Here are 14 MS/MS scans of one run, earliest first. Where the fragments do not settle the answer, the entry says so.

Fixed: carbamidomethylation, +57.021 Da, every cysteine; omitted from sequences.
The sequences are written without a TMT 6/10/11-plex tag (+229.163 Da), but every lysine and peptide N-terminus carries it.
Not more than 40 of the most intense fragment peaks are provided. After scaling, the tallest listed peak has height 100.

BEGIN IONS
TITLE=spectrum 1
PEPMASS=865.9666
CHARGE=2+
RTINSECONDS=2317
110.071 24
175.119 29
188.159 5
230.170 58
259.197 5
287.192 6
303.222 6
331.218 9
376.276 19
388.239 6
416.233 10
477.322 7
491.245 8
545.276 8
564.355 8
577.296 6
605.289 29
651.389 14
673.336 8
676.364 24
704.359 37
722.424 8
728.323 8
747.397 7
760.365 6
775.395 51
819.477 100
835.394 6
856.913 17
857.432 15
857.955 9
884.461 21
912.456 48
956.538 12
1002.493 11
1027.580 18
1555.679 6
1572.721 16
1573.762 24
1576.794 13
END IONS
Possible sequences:
- TCNVAHPASSTK 99%
Ions assigned:
mz,ion
819.477,y6
230.170,whole tag
775.395,b5
912.456,b6
704.359,b4
605.289,b3
110.071,imm H
676.364,a4
884.461,a6
376.276,y1
1027.580,y8
651.389,y4
956.538,y7
331.218,b1
491.245,b2
722.424,y5
564.355,y3
747.397,a5
477.322,y2
577.296,a3
303.222,a1

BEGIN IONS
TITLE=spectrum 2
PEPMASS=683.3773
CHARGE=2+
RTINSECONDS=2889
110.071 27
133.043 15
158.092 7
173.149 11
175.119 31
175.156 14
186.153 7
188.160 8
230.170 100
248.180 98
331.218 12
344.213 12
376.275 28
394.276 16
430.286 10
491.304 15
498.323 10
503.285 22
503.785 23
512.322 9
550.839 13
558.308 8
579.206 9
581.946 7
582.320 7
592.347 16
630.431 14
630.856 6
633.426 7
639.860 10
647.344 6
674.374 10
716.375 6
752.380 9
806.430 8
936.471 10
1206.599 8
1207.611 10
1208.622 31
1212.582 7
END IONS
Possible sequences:
- TVKPSECS 75%
Ions assigned:
mz,ion
230.170,whole tag
133.043,imm C(cam)
550.839,b6^2
331.218,b1
674.374,prec-H2O^2
430.286,b2
936.471,y6
579.206,y5
630.856,b7^2

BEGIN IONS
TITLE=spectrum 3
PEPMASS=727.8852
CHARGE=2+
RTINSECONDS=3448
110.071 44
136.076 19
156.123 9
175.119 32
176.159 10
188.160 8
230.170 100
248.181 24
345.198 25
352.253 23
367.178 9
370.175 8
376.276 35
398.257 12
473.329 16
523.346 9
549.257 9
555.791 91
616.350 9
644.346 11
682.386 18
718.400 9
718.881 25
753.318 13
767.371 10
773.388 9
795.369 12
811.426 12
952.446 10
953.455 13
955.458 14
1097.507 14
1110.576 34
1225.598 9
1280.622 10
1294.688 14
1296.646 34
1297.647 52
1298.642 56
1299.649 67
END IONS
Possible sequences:
- DLGEEHFK with a sodium ion in place of a proton (+21.982 Da) (unlocalised) 90%
Ions assigned:
mz,ion
230.170,whole tag
555.791,y7^2
110.071,imm H
376.276,y1
1110.576,y7
345.198,b1
718.881,prec-H2O^2
795.369,b5
811.426,y4
644.346,b4
767.371,a5
616.350,a4
523.346,y2

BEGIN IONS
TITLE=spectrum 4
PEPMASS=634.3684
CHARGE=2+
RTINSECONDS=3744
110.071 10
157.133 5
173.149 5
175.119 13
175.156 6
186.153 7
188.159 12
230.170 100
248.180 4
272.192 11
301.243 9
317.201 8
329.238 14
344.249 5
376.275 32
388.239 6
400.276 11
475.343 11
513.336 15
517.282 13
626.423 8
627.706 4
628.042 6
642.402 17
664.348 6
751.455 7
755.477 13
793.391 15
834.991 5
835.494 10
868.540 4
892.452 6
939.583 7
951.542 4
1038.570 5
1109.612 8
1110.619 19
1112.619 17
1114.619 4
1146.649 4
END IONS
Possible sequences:
- SAEFEVK 99%
Ions assigned:
mz,ion
230.170,whole tag
376.275,y1
793.391,b5
517.282,b3
475.343,y2
317.201,b1
751.455,y4
664.348,b4
388.239,b2
892.452,b6
951.542,y6

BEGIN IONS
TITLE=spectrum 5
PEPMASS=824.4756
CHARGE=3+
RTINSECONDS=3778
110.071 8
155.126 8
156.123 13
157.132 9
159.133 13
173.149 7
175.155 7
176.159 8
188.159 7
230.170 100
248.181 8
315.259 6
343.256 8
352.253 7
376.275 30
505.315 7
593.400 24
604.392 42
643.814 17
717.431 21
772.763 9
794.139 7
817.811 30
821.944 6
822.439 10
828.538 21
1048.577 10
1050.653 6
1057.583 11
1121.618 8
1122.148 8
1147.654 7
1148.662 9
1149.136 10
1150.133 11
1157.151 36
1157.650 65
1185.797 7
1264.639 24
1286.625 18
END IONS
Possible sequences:
- LKECCDKPLLEK plus a sodium ion in place of a proton (+21.982 Da), site not determined 90%
Ions assigned:
mz,ion
230.170,whole tag
376.275,y1
593.400,y6^2
828.538,y5
1286.625,b6
643.814,b6^2
822.439,b7^2
1048.577,b11^2
343.256,b1
505.315,y2
1185.797,y6
821.944,y9^2
315.259,a1

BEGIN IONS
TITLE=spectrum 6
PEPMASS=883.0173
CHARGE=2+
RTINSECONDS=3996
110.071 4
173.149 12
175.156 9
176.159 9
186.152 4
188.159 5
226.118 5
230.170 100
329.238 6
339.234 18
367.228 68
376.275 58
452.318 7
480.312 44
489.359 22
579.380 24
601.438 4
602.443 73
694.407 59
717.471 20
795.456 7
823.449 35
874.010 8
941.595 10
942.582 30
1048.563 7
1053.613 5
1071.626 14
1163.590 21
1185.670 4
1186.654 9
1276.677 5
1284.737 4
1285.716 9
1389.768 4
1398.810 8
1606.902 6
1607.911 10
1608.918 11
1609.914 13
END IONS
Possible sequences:
- HLVDEPQN[Deamidated]LIK 99%
Ions assigned:
mz,ion
230.170,whole tag
602.443,y3
367.228,b1
694.407,b4
376.275,y1
480.312,b2
823.449,b5
942.582,y6
579.380,b3
489.359,y2
1163.590,b8
717.471,y4
339.234,a1
1071.626,y7
1186.654,y8
1285.716,y9
1398.810,y10
874.010,prec-H2O^2
795.456,a5
452.318,a2
1048.563,b7
226.118,int PQ
1053.613,y7-H2O
1276.677,b9
110.071,imm H
1389.768,b10

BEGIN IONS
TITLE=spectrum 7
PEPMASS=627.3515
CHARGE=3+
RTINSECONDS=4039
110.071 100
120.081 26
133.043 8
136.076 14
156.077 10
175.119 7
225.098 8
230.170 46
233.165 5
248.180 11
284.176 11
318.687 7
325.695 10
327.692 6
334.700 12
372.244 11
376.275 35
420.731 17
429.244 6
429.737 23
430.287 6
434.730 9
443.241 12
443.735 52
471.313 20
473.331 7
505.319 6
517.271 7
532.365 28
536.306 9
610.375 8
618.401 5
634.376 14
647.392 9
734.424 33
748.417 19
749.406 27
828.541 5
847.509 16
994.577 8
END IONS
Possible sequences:
- AAVYN[Deamidated]HFISDGVK 85%
- AAVYNHFISDGVK isolated at M+1 10%
The 1 Da shift has two readings: isotope or deamidation.
Ions assigned, assuming the first:
mz,ion
110.071,imm H
443.735,b6^2
230.170,whole tag
376.275,y1
734.424,y5
532.365,y3
749.406,b5
120.081,imm F
471.313,b3
847.509,y6
136.076,imm Y
634.376,b4
372.244,b2
434.730,b6-H2O^2
647.392,y4
994.577,y7
517.271,b7^2

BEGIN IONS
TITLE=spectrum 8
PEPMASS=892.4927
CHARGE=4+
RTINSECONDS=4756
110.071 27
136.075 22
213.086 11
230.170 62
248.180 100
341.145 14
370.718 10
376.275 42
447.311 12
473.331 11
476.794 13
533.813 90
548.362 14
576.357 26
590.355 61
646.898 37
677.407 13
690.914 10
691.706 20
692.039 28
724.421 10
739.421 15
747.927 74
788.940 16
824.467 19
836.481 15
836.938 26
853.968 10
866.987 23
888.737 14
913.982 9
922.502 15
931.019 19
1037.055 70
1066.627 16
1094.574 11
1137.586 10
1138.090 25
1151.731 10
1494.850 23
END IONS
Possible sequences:
- RPQELVNLLSDPDQGVEVTGHFETAKAR isolated at M+2 90%
Ions assigned:
mz,ion
533.813,b7^2
747.927,b11^2
230.170,whole tag
590.355,b8^2
646.898,b9^2
110.071,imm H
1494.850,b11
1066.627,b7
836.481,b5-NH3
739.421,b11-NH3^2
341.145,int PDQ
476.794,b6^2
853.968,b13^2
370.718,b4^2

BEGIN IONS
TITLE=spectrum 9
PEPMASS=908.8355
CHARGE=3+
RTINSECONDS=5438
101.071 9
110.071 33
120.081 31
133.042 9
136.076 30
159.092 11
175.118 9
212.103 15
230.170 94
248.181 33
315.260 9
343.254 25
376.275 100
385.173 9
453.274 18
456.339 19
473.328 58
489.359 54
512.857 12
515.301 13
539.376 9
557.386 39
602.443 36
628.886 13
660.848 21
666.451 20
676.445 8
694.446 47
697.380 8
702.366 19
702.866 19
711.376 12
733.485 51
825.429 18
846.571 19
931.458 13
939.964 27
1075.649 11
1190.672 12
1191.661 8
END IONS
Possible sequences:
- IITHPNFN[Ammonia-loss]GNTLDNDIMLIK 35%
- IITHPNFNGN[Ammonia-loss]TLDNDIMLIK 35%
The peaks do not settle the modification site.
Ions assigned, assuming the first:
mz,ion
376.275,y1
230.170,whole tag
489.359,y2
733.485,y4
694.446,b4
557.386,b3
602.443,y3
110.071,imm H
120.081,imm F
939.964,b15^2
343.254,b1
660.848,b10^2
666.451,a4
702.866,b11-NH3^2
456.339,b2
702.366,b11-H2O^2
846.571,y5
825.429,b13^2
453.274,b6^2
212.103,int PN
931.458,b15-NH3^2
711.376,b11^2
1190.672,y8
1075.649,y7
539.376,b3-H2O
315.260,a1

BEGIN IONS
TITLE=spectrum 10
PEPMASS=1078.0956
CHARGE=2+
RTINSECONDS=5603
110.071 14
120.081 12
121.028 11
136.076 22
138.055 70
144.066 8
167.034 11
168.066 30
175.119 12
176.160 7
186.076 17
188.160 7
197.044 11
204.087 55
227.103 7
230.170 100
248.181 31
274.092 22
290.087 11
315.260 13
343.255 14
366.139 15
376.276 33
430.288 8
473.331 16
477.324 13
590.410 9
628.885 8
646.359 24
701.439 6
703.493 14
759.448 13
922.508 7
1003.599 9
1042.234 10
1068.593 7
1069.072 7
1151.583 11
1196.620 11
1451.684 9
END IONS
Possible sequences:
- ISSEIYNDANDLLTK isolated at M+1 99%
Ions assigned:
mz,ion
230.170,whole tag
376.276,y1
646.359,b4
136.076,imm Y
343.255,b1
703.493,y4
315.260,a1
759.448,b5
477.324,y2
1151.583,b8
590.410,y3
1451.684,b11
1003.599,y7
430.288,b2
1069.072,prec-NH3^2
922.508,b6
1068.593,prec-H2O^2

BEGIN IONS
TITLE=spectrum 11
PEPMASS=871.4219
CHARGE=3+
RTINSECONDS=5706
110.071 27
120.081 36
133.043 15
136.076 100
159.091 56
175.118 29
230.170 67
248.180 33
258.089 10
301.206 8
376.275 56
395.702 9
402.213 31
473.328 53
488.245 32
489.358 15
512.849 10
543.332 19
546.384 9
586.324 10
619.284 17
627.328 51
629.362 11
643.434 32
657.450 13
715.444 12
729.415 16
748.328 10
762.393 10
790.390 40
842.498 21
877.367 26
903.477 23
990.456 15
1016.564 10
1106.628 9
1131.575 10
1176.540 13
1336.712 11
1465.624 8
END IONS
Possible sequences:
- GDPQYLLDSNSW[Oxidation]IEEMPSER isolated at M+1 80%
Ions assigned:
mz,ion
136.076,imm Y
230.170,whole tag
159.091,imm W
627.328,b4
790.390,b5
488.245,y4
402.213,b2
175.118,y1
877.367,y7
903.477,b6
619.284,y5
990.456,y8
1131.575,b8
1016.564,b7
762.393,a5
748.328,y6

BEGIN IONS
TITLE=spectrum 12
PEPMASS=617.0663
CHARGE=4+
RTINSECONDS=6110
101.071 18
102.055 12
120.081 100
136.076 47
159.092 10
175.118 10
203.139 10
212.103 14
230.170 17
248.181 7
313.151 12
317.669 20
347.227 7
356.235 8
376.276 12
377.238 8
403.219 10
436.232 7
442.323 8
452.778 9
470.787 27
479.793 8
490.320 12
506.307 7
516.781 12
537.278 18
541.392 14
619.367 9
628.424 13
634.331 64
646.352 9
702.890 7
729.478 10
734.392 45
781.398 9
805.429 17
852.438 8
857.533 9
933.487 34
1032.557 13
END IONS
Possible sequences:
- FIEDAQVLYSSEAFPTNFR isolated at M+2 99%
Ions assigned:
mz,ion
120.081,imm F
634.331,y5
136.076,imm Y
734.392,b4
933.487,b6
317.669,y5^2
101.071,imm Q
537.278,y4
805.429,b5
230.170,whole tag
1032.557,b7
490.320,b2
102.055,imm E
313.151,int PTN
175.118,y1
781.398,y6
619.367,b3
852.438,y7
377.238,b1
436.232,y3

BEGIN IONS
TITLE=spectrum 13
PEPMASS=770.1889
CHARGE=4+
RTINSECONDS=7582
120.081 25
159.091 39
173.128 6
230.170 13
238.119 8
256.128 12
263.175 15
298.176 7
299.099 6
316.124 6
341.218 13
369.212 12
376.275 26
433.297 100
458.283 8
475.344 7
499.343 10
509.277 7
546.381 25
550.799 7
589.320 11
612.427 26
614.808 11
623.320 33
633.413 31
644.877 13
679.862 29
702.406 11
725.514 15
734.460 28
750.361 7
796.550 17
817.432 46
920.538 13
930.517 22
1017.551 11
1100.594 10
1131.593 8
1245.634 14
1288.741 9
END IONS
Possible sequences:
- LDMLDLSNNLLTTVP[Oxidation]TGLWTSLGK isolated at M+1 85%
Ions assigned:
mz,ion
433.297,y2
817.432,b5
159.091,imm W
633.413,y4
734.460,y5
376.275,y1
546.381,y3
930.517,b6
1245.634,b9
920.538,y6
230.170,whole tag
341.218,int NLL
589.320,b3
702.406,b4
1017.551,b7
458.283,b2
1131.593,b8
316.124,int SNN

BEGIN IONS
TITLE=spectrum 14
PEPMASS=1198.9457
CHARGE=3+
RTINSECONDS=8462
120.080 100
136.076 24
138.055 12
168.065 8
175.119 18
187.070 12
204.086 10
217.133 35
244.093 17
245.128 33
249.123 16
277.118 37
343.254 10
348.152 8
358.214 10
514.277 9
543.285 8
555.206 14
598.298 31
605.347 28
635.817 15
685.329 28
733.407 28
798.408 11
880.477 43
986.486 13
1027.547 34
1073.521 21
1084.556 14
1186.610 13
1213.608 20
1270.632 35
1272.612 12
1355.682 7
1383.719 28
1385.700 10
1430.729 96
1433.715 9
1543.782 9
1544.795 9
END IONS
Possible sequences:
- LFDQFFGEGLFEYDLLPFLSSTISPYYR isolated at M+1 99%
Ions assigned:
mz,ion
120.080,imm F
1430.729,y12
880.477,b5
277.118,int FE
1270.632,b9
217.133,int PF-CO
1027.547,b6
245.128,int PF
598.298,y4
605.347,b3
685.329,y5
1383.719,b10
733.407,b4
136.076,imm Y
1073.521,y9
1213.608,b8
175.119,y1
244.093,int DQ
249.123,int FE-CO
1084.556,b7
555.206,int FEYD
1186.610,y10
986.486,y8
187.070,int GE
798.408,y6
358.214,int LPF
343.254,b1
348.152,int SPY

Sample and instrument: In terms of species, the sample is from Bos taurus. Sample conditions: material: serum; time: 12-24 h after calving; mixed groups: retained placenta and physiologic puerperium samples plus pooled internal standard. Peptides were generated by digestion with trypsin. Instrument: Q Exactive.